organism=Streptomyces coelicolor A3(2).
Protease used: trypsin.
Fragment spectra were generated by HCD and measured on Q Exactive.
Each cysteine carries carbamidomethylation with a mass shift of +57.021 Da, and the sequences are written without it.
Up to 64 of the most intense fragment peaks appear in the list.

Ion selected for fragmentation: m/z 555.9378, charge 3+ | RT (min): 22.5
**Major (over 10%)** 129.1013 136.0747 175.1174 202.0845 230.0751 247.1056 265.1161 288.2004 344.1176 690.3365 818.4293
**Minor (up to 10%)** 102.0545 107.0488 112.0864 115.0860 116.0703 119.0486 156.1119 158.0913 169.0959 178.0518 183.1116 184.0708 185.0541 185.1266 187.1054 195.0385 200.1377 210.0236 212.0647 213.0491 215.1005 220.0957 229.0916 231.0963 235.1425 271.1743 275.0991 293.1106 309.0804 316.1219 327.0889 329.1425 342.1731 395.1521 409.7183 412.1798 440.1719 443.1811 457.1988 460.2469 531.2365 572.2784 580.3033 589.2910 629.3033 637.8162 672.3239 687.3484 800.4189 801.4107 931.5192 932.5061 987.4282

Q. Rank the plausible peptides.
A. EYVDNNIKTEGDLR, probability 99%

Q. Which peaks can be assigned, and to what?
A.
288.2004,y2
136.0747,imm. Y
690.3365,y6
818.4293,y7
265.1161,a2
175.1174,y1
230.0751,internal DN
344.1176,internal DNN
637.8162,y11++
460.2469,y4
229.0916,internal NN
589.2910,y5
271.1743,y2-NH3
931.5192,y8
158.0913,y1-NH3
215.1005,internal VD
687.3484,y12++
275.0991,b2-H2O
443.1811,internal VDNN
580.3033,y10++
102.0545,a1
187.1054,internal VD-CO
112.0864,imm. R-NH3
629.3033,y11-NH3++
409.7183,y7++
342.1731,internal NNI
293.1106,b2
457.1988,internal DNNI
800.4189,y7-H2O
672.3239,y6-H2O
801.4107,y7-NH3
231.0963,internal TE
329.1425,internal VDN

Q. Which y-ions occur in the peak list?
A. y1, y2, y4, y5, y6, y7, y8, y10, y11 and y12.